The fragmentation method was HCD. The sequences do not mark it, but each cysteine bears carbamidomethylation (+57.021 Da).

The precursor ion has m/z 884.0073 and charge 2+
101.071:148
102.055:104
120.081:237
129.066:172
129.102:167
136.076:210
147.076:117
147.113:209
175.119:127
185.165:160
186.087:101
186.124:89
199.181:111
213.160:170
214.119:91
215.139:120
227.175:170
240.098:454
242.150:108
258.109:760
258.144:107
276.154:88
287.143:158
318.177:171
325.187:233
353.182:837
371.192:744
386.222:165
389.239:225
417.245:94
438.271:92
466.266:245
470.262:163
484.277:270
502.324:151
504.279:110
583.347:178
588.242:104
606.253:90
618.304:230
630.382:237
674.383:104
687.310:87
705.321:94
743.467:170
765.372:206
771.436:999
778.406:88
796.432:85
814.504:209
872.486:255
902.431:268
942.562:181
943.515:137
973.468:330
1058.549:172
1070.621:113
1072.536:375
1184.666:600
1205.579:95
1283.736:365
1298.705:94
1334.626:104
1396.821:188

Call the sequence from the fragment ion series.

With a charge of 2+, the precursor at m/z 884.0073 amounts to 1766.000 Da as a neutral molecule.

Stepping through the y ions from the C-terminus, beginning from water plus a proton (19.018):
y1 147.113: +128.095 = K
y2 276.154: +129.041 = E
y3 389.239: +113.085 = L/I
y4 502.324: +113.085 = L/I
y5 630.382: +128.058 = Q
y6 743.467: +113.085 = L/I
y7 814.504: +71.037 = A
y8 942.562: +128.058 = Q
y9 1070.621: +128.059 = Q
y10 1184.666: +114.045 = N
y11 1283.736: +99.070 = V
y12 1396.821: +113.085 = L/I
MH+ exceeds the last y ion by 370.19, corresponding to a gap (residues unknown)

From a start of one proton (1.007), the b ions read from the N-terminal end:
b2 258.109: +257.102 = possibly A + W, or C(+57.02) + P, or E + Q
b3 371.192: +113.083 = L/I
b4 484.277: +113.085 = L/I
b5 583.347: +99.070 = V

Result: (257.102 Da)LLVNQQALQLLEK, incomplete where a mass is shown. Each L may be isoleucine.

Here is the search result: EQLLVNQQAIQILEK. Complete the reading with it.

- EQ: calculated 257.101, observed 257.102
Peptide mass: 1765.994 Da (calculated).

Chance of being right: 99%
Identified fragments: 147.11 -> y1; 276.15 -> y2; 389.24 -> y3; 502.32 -> y4; 630.38 -> y5; 743.47 -> y6; 814.50 -> y7; 942.56 -> y8; 1070.62 -> y9; 1184.67 -> y10; 1283.74 -> y11; 1396.82 -> y12; 258.11 -> b2; 371.19 -> b3; 484.28 -> b4; 583.35 -> b5; 129.10 -> y1-18; 258.14 -> y2-18; 240.10 -> b2-18; 353.18 -> b3-18; 466.27 -> b4-18; 102.06 -> a1; 185.17 -> internal LV-28; 186.12 -> internal VN-28; 199.18 -> internal LL-28; 213.16 -> internal LV; 214.12 -> internal VN; 227.18 -> internal LL; 242.15 -> internal QL; 101.07 -> imm(Q)